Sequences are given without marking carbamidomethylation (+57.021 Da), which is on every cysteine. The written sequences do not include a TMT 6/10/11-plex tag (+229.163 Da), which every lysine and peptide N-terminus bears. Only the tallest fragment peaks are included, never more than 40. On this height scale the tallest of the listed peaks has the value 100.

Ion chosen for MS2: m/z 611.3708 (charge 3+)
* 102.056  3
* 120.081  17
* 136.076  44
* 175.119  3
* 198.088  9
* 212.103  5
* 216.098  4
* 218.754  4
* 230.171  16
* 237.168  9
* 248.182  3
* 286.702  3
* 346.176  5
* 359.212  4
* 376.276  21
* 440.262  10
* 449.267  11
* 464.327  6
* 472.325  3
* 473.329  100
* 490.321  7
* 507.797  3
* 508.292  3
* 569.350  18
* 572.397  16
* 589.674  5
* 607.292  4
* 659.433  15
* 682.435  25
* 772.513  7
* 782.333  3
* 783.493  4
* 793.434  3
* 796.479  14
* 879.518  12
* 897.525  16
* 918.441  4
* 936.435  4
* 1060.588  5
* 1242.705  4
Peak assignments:
ion	m/z
imm(E)	102.056
imm(Y)	136.076
int(NT-H2O)	198.088
int(NT)	216.098
cleaved tag	230.171
y2++	237.168
y3++	286.702
b1+	359.212
y1+	376.276
y2+	473.329
b3+	569.350
y3+	572.397
y4+	659.433
b4+	682.435
y5+	772.513
b5+	796.479
b6-H2O+	879.518
b6+	897.525
b7+	1060.588
b9-H2O+	1242.705
Best candidate: EPLINTYISVPK
Conf.: 0.99
Not ruled out: none
PTMs: only the fixed ones; Chemical formula: C80[13C]8H144N16[15N]2O23; Mass error: +2.4 ppm; Share of listed intensity explained: 76%; Bond coverage: 10 of 11; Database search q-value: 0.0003; Source protein: Trafficking protein particle complex subunit 5 (Trappc5, B0BNE3); Location: 235-246; Residues the ladder does not order: P2-L3

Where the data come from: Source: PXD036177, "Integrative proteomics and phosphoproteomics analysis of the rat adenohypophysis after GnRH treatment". The sample originates from Rattus norvegicus. Recorded for this sample: material: adenohypophysis; multiplexed conditions: negative control and GnRH (gonadorelin) treated. Cleavage enzyme: trypsin. Spectra from Q Exactive HF, fragmentation method HCD.